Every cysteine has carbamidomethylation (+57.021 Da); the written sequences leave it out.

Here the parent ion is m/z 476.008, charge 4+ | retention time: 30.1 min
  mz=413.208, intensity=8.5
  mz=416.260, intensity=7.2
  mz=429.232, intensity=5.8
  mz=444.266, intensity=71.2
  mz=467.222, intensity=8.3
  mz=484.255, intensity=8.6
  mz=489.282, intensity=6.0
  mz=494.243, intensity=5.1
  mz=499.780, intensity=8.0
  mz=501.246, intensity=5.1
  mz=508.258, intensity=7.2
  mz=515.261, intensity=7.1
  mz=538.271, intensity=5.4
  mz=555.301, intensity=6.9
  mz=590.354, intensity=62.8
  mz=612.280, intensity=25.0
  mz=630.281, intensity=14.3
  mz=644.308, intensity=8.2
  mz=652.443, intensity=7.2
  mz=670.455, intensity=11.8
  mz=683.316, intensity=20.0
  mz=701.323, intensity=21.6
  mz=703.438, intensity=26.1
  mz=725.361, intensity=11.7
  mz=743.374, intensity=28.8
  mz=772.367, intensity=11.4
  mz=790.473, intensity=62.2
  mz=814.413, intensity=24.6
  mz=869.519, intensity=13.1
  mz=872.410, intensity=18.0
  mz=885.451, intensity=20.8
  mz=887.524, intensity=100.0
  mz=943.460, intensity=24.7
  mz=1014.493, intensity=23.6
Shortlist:
1. AAEVHTYLEPSIDSLKK, 0.90
PTMs: none | Explained intensity: 61% | Backbone bonds with an ion: 7 of 16 | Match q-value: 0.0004 | Order not shown by the fragments: A1-H5, T6-Y7, D13-K17
Fragment assignments: 413.208 int(PSID); 444.266 y8++; 499.780 y9-H2O++; 501.246 int(VHTY); 508.258 b5; 515.261 int(HTYL); 590.354 y5; 703.438 y6; 772.367 b7; 790.473 y7; 869.519 y8-H2O; 885.451 b8; 887.524 y8; 1014.493 b9

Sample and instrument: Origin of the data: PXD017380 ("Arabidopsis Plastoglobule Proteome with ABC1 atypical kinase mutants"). The biological material was derived from Arabidopsis thaliana. Sample details: strain: Col-0; time: 2.5 weeks growth; medium: soil, 16 hour photoperiod. The sample was digested using trypsin. Mass spectrometer used: Q Exactive.